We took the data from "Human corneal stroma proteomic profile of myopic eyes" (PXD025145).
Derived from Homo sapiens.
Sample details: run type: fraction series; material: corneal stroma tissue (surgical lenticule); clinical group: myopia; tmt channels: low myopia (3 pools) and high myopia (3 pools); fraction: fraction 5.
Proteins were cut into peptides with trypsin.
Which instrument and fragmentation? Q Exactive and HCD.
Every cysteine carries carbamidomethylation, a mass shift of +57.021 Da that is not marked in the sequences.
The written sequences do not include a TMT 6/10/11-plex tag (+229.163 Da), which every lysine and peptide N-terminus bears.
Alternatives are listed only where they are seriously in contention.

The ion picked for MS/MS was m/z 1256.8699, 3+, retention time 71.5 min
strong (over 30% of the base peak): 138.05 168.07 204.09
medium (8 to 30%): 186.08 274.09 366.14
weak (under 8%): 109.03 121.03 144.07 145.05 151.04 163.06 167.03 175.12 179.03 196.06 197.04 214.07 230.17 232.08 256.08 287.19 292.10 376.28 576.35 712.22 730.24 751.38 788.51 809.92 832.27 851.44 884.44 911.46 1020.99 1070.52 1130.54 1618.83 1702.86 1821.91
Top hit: unidentified
Measured neutral mass: 3767.588 Da